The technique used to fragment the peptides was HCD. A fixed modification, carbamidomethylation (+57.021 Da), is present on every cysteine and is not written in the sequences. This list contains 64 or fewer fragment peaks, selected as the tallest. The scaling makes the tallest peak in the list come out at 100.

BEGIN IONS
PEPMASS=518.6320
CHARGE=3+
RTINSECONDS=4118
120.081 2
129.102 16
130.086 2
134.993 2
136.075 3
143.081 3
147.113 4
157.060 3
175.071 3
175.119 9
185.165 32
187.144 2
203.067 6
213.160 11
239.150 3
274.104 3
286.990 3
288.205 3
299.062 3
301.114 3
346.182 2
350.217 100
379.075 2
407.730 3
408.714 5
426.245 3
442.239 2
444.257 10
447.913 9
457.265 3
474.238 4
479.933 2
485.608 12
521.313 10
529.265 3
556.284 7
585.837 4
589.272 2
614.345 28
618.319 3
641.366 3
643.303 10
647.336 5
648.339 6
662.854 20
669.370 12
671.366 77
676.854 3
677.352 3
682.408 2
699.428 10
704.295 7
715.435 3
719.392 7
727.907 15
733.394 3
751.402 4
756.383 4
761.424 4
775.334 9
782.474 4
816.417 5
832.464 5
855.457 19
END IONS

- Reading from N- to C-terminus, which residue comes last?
  Arginine (R).

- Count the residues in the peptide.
  The peptide has 14 residues.

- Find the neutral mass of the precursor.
  1552.874 Da [(m/z − 1.00728) × 3].

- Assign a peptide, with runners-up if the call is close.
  {"VLNGEKVDVRPATR": "secure"}

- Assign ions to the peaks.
  175.119: y1, 185.165: a2, 213.160: b2, 301.114: internal NGE, 350.217: y6²⁺, 407.730: y7²⁺, 426.245: y4-H2O, 444.257: y4, 447.913: y12³⁺, 457.265: y8²⁺, 485.608: y13³⁺, 521.313: y9²⁺, 585.837: y10²⁺, 614.345: y11²⁺, 641.366: b6, 662.854: y12-NH3²⁺, 671.366: y12²⁺, 699.428: y6, 719.392: y13-NH3²⁺, 727.907: y13²⁺, 855.457: b8